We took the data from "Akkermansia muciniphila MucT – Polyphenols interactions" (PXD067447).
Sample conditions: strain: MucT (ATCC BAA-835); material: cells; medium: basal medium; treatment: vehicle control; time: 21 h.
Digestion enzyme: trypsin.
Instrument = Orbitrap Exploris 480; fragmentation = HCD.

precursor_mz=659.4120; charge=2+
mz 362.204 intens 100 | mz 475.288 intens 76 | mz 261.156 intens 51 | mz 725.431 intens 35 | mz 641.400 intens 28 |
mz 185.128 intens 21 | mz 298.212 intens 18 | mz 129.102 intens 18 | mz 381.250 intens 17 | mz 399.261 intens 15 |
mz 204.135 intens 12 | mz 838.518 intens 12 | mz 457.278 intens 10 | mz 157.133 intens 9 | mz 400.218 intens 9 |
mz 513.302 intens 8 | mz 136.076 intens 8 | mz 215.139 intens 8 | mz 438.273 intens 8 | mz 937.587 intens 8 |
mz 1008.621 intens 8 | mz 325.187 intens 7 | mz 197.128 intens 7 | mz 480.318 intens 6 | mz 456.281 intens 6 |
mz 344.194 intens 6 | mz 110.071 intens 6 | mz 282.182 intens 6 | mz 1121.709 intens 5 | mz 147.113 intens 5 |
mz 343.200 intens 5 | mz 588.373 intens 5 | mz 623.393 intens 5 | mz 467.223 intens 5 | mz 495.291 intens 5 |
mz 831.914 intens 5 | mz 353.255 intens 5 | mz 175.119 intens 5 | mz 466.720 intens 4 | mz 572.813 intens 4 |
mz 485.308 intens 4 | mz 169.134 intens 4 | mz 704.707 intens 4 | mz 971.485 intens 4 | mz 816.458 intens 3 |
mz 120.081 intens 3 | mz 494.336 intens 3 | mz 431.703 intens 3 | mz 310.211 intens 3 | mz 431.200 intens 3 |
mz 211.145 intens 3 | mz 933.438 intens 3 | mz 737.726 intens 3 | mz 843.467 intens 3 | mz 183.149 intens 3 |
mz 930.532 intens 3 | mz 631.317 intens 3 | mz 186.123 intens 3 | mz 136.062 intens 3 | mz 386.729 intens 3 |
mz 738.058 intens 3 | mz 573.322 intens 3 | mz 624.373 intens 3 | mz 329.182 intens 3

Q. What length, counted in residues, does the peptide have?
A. 13 residues.

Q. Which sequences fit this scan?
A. VPLAVIPPATLAR
Probability: 0.90

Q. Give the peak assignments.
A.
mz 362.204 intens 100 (n/a) | mz 475.288 intens 76 (n/a) | mz 261.156 intens 51 (n/a) | mz 725.431 intens 35 (y_7) | mz 641.400 intens 28 (n/a) |
mz 185.128 intens 21 (n/a) | mz 298.212 intens 18 (n/a) | mz 129.102 intens 18 (n/a) | mz 381.250 intens 17 (b_4) | mz 399.261 intens 15 (n/a) |
mz 204.135 intens 12 (n/a) | mz 838.518 intens 12 (y_8) | mz 457.278 intens 10 (n/a) | mz 157.133 intens 9 (n/a) | mz 400.218 intens 9 (n/a) |
mz 513.302 intens 8 (n/a) | mz 136.076 intens 8 (n/a) | mz 215.139 intens 8 (n/a) | mz 438.273 intens 8 (n/a) | mz 937.587 intens 8 (y_9) |
mz 1008.621 intens 8 (y_10) | mz 325.187 intens 7 (n/a) | mz 197.128 intens 7 (b_2) | mz 480.318 intens 6 (b_5) | mz 456.281 intens 6 (n/a) |
mz 344.194 intens 6 (n/a) | mz 110.071 intens 6 (n/a) | mz 282.182 intens 6 (n/a) | mz 1121.709 intens 5 (y_11) | mz 147.113 intens 5 (n/a) |
mz 343.200 intens 5 (n/a) | mz 588.373 intens 5 (n/a) | mz 623.393 intens 5 (n/a) | mz 467.223 intens 5 (n/a) | mz 495.291 intens 5 (n/a) |
mz 831.914 intens 5 (n/a) | mz 353.255 intens 5 (a_4) | mz 175.119 intens 5 (y_1) | mz 466.720 intens 4 (n/a) | mz 572.813 intens 4 (n/a) |
mz 485.308 intens 4 (n/a) | mz 169.134 intens 4 (a_2) | mz 704.707 intens 4 (n/a) | mz 971.485 intens 4 (n/a) | mz 816.458 intens 3 (n/a) |
mz 120.081 intens 3 (n/a) | mz 494.336 intens 3 (n/a) | mz 431.703 intens 3 (n/a) | mz 310.211 intens 3 (b_3) | mz 431.200 intens 3 (n/a) |
mz 211.145 intens 3 (n/a) | mz 933.438 intens 3 (n/a) | mz 737.726 intens 3 (n/a) | mz 843.467 intens 3 (n/a) | mz 183.149 intens 3 (n/a) |
mz 930.532 intens 3 (n/a) | mz 631.317 intens 3 (n/a) | mz 186.123 intens 3 (n/a) | mz 136.062 intens 3 (n/a) | mz 386.729 intens 3 (n/a) |
mz 738.058 intens 3 (n/a) | mz 573.322 intens 3 (n/a) | mz 624.373 intens 3 (n/a) | mz 329.182 intens 3 (n/a)